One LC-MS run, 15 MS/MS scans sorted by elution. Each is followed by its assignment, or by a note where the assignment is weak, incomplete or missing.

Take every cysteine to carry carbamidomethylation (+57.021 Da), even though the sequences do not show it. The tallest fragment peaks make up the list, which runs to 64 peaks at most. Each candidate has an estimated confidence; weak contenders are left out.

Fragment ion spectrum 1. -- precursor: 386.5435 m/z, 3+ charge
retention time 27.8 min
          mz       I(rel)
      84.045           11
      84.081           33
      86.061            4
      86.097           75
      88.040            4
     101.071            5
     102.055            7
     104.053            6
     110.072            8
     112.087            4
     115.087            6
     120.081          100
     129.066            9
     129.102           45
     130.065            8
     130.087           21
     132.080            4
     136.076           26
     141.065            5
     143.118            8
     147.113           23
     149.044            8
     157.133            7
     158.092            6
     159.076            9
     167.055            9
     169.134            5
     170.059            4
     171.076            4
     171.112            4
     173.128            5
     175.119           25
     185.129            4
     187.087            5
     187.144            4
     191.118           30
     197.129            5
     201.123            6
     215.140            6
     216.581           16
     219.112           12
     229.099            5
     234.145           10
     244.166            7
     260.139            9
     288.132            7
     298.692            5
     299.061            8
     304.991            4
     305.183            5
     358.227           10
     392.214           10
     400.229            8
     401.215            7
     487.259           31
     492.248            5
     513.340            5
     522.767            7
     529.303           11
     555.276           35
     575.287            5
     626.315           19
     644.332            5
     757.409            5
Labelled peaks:
y1 175.119
y3 401.215
y4 529.303
y5 644.332
y8²⁺ 487.259
y9²⁺ 522.767
b2 185.129
b7 757.409
b9²⁺ 492.248
y1-NH3 158.092
y5-H2O 626.315
a2 157.133
a3 244.166
imm E-H2O 84.045
imm K-NH3 84.081
imm L/I 86.097
imm D 88.040
imm E 102.055
imm R-NH3 112.087
Likeliest peptide: IASEIDKPER - leaning, 70%; else another sequence or form - doubtful, 30%
Measured neutral mass: 1156.609 Da

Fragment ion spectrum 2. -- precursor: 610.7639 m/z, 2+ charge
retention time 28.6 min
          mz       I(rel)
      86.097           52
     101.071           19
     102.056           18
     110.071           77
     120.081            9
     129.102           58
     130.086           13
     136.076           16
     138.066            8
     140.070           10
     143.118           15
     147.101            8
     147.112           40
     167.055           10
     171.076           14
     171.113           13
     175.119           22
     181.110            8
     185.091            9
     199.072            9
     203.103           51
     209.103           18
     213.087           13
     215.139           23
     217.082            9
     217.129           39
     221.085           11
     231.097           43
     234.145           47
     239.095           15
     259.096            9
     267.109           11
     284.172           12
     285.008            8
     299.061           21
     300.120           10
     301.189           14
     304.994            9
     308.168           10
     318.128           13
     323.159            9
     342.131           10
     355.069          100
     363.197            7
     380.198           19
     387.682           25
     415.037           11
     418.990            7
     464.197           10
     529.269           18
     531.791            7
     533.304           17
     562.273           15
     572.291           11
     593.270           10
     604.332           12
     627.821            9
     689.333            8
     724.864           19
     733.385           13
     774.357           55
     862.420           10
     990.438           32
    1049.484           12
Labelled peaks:
y1 175.119
y4 562.273
y6 774.357
y6²⁺ 387.682
y8 990.438
b2 231.097
b3 318.128
b2-H2O 213.087
b3-H2O 300.120
a2 203.103
int(EPD) 342.131
imm L/I 86.097
imm E 102.056
Likeliest peptide: TESEPDCLNR - leaning, 70%; else another sequence or form - doubtful, 30%
Measured neutral mass: 1219.513 Da

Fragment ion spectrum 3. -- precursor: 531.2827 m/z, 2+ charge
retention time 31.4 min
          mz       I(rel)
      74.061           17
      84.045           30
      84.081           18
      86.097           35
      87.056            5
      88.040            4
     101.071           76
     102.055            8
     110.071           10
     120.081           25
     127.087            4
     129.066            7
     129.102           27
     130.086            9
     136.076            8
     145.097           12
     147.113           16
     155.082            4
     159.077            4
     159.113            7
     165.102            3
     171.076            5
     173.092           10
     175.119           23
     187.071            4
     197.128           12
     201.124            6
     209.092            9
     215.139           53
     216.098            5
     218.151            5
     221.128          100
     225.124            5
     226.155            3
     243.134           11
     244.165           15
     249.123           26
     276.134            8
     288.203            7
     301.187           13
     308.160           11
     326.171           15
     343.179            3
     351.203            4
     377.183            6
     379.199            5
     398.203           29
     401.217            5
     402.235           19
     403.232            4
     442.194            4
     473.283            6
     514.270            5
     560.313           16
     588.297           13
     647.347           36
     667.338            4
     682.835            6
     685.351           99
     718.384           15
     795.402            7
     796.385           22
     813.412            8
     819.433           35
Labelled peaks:
y1 175.119
y2 288.203
y4 473.283
y5 560.313
y6 647.347
y7 718.384
y8 819.433
b2 243.134
y8-H2O²⁺ 401.217
b2-H2O 225.124
b3-H2O 326.171
a1 102.055
a2 215.139
imm T 74.061
imm E-H2O 84.045
imm L/I 86.097
imm Q 101.071
Likeliest peptide: EITASSGQIR - confident, 98%
Mods: none | Precursor error: -0.4 ppm | Cleavages seen: 7 of 9 | Measured neutral mass: 1060.551 Da | Order not fixed by the main ion series: E1-I2, G7-Q8

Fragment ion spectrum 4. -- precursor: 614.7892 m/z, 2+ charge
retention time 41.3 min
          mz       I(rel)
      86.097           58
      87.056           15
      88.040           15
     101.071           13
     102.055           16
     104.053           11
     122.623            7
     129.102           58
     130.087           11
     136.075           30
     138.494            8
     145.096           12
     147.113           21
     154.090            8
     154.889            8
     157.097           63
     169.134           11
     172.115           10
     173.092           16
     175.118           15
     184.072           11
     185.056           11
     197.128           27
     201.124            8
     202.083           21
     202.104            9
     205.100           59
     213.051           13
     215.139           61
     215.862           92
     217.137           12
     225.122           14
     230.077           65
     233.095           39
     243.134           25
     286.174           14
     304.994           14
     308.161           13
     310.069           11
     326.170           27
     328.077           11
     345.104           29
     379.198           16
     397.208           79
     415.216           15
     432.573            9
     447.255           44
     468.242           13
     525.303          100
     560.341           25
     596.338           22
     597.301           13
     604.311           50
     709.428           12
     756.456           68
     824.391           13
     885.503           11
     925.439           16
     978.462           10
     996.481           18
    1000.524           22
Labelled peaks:
y1 147.113
y3 379.198
y5 604.311
y7 824.391
y8 925.439
y9 996.481
b2 233.095
y1-H2O 129.102
y1-NH3 130.087
y9-H2O 978.462
a2 205.100
imm Q 101.071
imm M 104.053
imm Y 136.075
Likeliest peptide: TMATGYPQMTK - fairly confident, 95%
Mods: none | Precursor error: +0.9 ppm | Cleavages seen: 6 of 10 | Measured neutral mass: 1227.564 Da | Order not fixed by the main ion series: T1-M2, G5-Y6, P7-Q8, M9-T10

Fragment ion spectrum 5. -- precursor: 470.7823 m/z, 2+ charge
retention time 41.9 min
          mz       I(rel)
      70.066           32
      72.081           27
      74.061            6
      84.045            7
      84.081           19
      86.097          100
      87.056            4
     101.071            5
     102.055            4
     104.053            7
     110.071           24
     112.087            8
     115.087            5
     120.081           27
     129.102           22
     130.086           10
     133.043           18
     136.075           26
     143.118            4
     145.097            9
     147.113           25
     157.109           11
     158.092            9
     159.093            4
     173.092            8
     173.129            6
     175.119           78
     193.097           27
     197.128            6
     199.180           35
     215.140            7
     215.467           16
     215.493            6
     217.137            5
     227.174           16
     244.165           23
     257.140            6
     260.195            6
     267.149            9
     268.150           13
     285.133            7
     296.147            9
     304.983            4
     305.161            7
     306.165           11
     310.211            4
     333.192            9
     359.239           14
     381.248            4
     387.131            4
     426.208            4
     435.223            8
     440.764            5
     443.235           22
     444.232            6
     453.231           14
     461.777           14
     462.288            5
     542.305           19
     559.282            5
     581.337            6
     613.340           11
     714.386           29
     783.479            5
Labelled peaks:
y1 175.119
y4 443.235
y5 542.305
y6 613.340
y7 714.386
b2 227.174
y1-H2O 157.109
y1-NH3 158.092
y4-NH3 426.208
b3-H2O 310.211
b4-H2O 381.248
a2 199.180
prec-H2O²⁺ 461.777
int(TA-CO) 145.097
int(TA) 173.092
int(LT-H2O) 197.128
int(LT) 215.140
imm P 70.066
imm V 72.081
imm T 74.061
imm L/I 86.097
imm N 87.056
imm R-NH3 112.087
Likeliest peptide: LLTAVGPNR - fairly confident, 90%
Mods: none | Precursor error: -0.1 ppm | Cleavages seen: 5 of 8 | Measured neutral mass: 939.550 Da | Order not fixed by the main ion series: G6-N8

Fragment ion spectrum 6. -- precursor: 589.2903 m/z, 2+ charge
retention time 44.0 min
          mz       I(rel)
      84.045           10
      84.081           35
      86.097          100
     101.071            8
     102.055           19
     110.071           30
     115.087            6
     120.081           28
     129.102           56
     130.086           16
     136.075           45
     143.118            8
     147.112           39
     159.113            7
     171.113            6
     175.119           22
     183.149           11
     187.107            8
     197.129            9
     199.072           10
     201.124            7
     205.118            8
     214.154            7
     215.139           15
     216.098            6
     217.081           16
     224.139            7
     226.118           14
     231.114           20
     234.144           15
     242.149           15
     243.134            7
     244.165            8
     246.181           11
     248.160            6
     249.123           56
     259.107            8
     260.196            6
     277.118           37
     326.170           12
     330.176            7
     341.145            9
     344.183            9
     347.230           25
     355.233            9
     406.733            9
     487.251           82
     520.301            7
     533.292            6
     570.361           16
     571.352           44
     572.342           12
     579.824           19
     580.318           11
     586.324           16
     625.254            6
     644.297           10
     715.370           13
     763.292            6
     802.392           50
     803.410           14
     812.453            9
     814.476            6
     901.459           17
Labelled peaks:
y1 147.112
y5 487.251
y6 586.324
y7 715.370
y8 802.392
y9 901.459
b2 277.118
y1-H2O 129.102
y1-NH3 130.086
b2-H2O 259.107
a1 102.055
a2 249.123
int(EVP) 326.170
int(PGGE) 341.145
imm E-H2O 84.045
imm K-NH3 84.081
imm F 120.081
Likeliest peptide: EFVSEVPGGEK - confident, 98%
Mods: none | Precursor error: -0.2 ppm | Cleavages seen: 6 of 10 | Measured neutral mass: 1176.566 Da | Order not fixed by the main ion series: E1-F2, P7-E10

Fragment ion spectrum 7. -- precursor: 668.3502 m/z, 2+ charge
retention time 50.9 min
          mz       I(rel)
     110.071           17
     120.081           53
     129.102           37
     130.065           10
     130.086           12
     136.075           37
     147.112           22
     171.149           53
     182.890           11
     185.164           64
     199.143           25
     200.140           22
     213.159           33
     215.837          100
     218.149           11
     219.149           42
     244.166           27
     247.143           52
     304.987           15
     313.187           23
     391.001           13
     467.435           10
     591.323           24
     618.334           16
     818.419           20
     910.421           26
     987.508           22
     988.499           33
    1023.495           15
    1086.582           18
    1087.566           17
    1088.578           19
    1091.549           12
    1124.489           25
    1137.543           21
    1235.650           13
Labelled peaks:
y1 147.112
y2 218.149
y8 910.421
y9 1023.495
y10 1137.543
b2 199.143
b3 313.187
y1-H2O 129.102
y1-NH3 130.086
y2-H2O 200.140
a2 171.149
imm F 120.081
Likeliest peptide: VVNLNDNTFTAK - fairly confident, 90%
Mods: none | Precursor error: +2.1 ppm | Cleavages seen: 5 of 11 | Measured neutral mass: 1334.686 Da | Order not fixed by the main ion series: N5-T10

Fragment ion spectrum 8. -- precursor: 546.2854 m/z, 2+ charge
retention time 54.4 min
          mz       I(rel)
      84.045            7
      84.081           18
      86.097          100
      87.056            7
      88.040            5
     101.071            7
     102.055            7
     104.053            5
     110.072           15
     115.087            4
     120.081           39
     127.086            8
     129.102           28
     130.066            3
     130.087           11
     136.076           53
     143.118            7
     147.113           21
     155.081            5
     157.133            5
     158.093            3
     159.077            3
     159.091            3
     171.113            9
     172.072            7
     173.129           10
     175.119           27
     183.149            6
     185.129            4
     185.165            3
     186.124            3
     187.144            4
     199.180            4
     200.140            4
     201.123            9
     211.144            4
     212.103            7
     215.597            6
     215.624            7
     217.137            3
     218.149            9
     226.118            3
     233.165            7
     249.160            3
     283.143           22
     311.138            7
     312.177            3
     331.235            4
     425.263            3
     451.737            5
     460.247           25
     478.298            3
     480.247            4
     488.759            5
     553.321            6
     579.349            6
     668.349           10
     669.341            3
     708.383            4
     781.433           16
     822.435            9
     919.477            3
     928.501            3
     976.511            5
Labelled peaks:
y1 175.119
y2 312.177
y3 425.263
y4 553.321
y5 668.349
y6 781.433
y7 928.501
b2 311.138
y1-NH3 158.093
a2 283.143
imm Q-NH3 84.045
imm L/I 86.097
imm D 88.040
imm Q 101.071
imm H 110.072
imm F 120.081
imm Y 136.076
Likeliest peptide: YFLDQLHR - confident, 99%
Mods: none | Precursor error: +0.2 ppm | Cleavages seen: 7 of 7 | Measured neutral mass: 1090.556 Da | Order not fixed by the main ion series: none

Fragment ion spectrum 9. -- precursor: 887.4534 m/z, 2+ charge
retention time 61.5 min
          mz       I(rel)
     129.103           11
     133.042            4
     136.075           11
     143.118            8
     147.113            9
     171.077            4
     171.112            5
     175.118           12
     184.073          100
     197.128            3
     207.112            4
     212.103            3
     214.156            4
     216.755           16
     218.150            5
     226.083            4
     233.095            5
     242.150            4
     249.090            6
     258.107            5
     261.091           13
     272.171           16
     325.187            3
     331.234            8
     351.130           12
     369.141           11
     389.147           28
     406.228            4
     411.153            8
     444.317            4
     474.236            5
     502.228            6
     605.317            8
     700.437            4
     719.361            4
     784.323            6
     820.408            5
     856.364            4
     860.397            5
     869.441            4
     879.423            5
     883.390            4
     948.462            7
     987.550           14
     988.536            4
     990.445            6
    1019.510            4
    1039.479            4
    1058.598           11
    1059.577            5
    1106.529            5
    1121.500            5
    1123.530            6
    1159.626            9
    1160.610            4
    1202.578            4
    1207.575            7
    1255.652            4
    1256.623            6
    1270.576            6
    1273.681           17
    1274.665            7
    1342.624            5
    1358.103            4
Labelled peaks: none made
Likeliest peptide: no reliable match
Measured neutral mass: 1772.892 Da

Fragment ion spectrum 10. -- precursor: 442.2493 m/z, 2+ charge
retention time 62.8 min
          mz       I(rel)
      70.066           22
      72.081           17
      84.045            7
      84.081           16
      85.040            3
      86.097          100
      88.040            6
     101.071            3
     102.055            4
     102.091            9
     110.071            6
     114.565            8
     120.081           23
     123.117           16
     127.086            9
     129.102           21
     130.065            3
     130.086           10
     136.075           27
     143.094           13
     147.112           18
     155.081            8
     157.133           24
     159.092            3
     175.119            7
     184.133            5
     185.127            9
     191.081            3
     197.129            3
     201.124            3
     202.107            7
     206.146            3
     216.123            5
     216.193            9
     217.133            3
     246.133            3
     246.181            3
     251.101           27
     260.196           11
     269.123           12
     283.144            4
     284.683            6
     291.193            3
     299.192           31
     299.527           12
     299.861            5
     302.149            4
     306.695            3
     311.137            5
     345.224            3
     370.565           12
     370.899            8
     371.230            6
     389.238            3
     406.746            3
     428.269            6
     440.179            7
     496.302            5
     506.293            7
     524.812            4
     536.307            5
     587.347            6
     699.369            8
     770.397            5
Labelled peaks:
y1 147.112
y2 260.196
y3 389.238
y4 536.307
y5 699.369
b2 185.127
y1-H2O 129.102
y1-NH3 130.086
y3-H2O 371.230
a2 157.133
int(YFE) 440.179
imm E-H2O 84.045
imm K-NH3 84.081
imm L/I 86.097
imm E 102.055
imm F 120.081
imm Y 136.075
Likeliest peptide: LAYFELK - fairly confident, 95%
Mods: none | Precursor error: -1.2 ppm | Cleavages seen: 5 of 6 | Measured neutral mass: 882.484 Da | Order not fixed by the main ion series: L1-A2

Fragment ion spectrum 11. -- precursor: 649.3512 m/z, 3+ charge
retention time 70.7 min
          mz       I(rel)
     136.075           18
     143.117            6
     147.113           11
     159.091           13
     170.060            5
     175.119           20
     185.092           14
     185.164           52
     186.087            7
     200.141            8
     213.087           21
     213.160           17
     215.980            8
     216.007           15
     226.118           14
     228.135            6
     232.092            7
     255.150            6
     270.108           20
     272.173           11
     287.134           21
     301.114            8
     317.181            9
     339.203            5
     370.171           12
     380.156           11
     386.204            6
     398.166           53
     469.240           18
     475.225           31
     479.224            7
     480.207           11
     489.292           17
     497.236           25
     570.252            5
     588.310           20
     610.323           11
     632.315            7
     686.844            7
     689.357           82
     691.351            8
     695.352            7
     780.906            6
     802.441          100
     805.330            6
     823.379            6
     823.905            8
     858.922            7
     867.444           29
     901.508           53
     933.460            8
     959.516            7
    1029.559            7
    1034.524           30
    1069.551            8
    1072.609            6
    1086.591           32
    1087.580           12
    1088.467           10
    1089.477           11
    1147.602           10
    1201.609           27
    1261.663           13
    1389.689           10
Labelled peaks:
y1 147.113
y3 489.292
y5 691.351
y8 1034.524
y9 1147.602
y10 1261.663
y11²⁺ 695.352
y15²⁺ 867.444
b2 213.160
y11-NH3²⁺ 686.844
y15-NH3²⁺ 858.922
a2 185.164
int(SSG) 232.092
int(SGIQ) 386.204
imm W 159.091
Likeliest peptide: IVSSGIQNITELSDWRK - confident, 98%
Mods: none | Precursor error: +2.5 ppm | Cleavages seen: 8 of 16 | Measured neutral mass: 1945.032 Da | Order not fixed by the main ion series: I1-V2, S3-I6, T10-L12, S13-D14, W15-R16

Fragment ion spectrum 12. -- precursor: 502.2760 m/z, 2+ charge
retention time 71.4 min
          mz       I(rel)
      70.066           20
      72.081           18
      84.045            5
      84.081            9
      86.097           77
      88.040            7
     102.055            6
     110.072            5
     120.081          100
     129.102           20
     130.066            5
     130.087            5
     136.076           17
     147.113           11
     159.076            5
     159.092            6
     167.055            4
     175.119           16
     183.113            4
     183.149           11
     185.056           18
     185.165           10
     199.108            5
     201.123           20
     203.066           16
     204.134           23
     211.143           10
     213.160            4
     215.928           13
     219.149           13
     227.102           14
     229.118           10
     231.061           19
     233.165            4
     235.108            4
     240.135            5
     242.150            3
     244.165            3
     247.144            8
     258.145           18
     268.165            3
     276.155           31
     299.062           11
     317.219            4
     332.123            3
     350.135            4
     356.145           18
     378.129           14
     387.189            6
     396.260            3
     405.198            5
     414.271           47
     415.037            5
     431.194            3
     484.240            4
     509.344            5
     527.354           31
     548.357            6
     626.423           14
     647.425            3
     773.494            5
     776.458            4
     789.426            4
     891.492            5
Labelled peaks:
y1 147.113
y2 204.134
y3 317.219
y4 414.271
y5 527.354
y6 626.423
y7 773.494
b2 231.061
b3 378.129
y1-H2O 129.102
y1-NH3 130.087
y4-H2O 396.260
a1 88.040
a2 203.066
a3 350.135
int(LP-CO) 183.149
int(VL-CO) 185.165
int(LP) 211.143
int(VL) 213.160
int(FV-CO) 219.149
int(FV) 247.144
int(PIG) 268.165
imm P 70.066
imm V 72.081
imm K-NH3 84.081
imm L/I 86.097
imm F 120.081
Likeliest peptide: DDFVLPIGK - confident, 99%
Mods: none | Precursor error: -1.1 ppm | Cleavages seen: 7 of 8 | Measured neutral mass: 1002.537 Da | Order not fixed by the main ion series: none

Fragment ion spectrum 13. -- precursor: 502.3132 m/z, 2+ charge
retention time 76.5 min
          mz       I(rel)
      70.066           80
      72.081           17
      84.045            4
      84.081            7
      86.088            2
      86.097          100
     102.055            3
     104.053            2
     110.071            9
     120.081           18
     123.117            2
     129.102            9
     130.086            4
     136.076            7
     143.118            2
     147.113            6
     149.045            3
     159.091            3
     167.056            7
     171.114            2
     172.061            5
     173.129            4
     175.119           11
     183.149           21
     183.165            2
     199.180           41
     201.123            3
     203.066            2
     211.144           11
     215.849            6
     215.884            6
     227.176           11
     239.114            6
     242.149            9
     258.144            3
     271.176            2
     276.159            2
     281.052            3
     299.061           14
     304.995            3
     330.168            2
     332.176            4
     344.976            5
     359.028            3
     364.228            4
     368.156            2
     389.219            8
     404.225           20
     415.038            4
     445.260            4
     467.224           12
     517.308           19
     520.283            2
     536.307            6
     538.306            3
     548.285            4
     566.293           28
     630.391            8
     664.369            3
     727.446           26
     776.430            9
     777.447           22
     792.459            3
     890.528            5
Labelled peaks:
y1 147.113
y2 276.159
y4 517.308
y5 664.369
y6 777.447
y7 890.528
b2 227.176
y1-H2O 129.102
y1-NH3 130.086
y2-H2O 258.144
a2 199.180
int(FIQ) 389.219
imm E-H2O 84.045
imm K-NH3 84.081
imm L/I 86.097
imm E 102.055
imm F 120.081
Likeliest peptide: IILFIQEK - fairly confident, 90%
Mods: none | Precursor error: +0.5 ppm | Cleavages seen: 6 of 7 | Measured neutral mass: 1002.612 Da | Order not fixed by the main ion series: I5-Q6

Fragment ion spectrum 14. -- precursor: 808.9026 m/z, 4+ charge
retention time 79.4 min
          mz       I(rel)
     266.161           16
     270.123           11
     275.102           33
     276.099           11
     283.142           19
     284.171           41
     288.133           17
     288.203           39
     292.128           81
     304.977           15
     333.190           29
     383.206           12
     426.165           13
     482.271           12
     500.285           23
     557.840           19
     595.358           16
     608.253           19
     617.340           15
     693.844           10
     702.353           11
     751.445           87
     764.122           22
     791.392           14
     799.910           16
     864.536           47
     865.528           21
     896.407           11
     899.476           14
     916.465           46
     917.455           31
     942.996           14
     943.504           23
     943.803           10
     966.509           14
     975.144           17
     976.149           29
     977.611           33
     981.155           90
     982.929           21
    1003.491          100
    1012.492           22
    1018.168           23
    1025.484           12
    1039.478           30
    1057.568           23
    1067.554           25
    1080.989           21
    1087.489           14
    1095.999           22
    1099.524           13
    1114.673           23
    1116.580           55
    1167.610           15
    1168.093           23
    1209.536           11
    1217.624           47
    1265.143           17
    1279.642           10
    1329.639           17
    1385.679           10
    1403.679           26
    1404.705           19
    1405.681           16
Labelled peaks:
y2 284.171
y7 751.445
y8 864.536
y9 977.611
y10 1114.673
y10²⁺ 557.840
y19²⁺ 1067.554
y21²⁺ 1167.610
y28³⁺ 981.155
b2 292.128
y2-H2O 266.161
y26-NH3²⁺ 1405.681
b2-NH3 275.102
Likeliest peptide: YQGGNNAGHTVSDGTTTFYFHLIPSGIIHK - fairly confident, 90%
Mods: none | Precursor error: +2.3 ppm | Cleavages seen: 8 of 29 | Measured neutral mass: 3231.581 Da | Order not fixed by the main ion series: Y1-Q2, G3-H9, T10-V11, S12-F20, P24-I28, H29-K30

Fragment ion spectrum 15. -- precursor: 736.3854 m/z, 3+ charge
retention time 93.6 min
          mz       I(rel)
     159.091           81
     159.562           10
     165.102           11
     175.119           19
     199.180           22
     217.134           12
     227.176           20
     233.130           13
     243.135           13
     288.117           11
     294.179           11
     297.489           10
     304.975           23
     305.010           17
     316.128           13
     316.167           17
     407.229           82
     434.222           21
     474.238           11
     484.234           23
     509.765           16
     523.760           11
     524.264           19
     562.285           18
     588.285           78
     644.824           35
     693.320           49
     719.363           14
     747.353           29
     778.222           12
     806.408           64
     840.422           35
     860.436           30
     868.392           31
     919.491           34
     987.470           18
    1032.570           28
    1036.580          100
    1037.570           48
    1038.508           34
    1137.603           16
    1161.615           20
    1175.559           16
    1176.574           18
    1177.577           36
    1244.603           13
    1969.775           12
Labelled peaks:
y4 434.222
y5 562.285
y6 693.320
y7 806.408
y8 919.491
y9 1032.570
y10 1161.615
b6 747.353
b7 860.436
b8²⁺ 523.760
b9 1175.559
b9²⁺ 588.285
b10²⁺ 644.824
y17-H2O²⁺ 1038.508
a6 719.363
int(LL-CO) 199.180
int(LL) 227.176
int(EL) 243.135
int(SAE) 288.117
int(WE) 316.128
imm W 159.091
Likeliest peptide: LDHLMHLWELLLMQSAEK - confident, 99%
Mods: none | Precursor error: +2.9 ppm | Cleavages seen: 9 of 17 | Measured neutral mass: 2206.134 Da | Order not fixed by the main ion series: L1-H6, S15-K18

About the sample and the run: Peptides were produced with trypsin as the protease. Peptides were fragmented with HCD and the spectra were recorded on Q Exactive HF-X.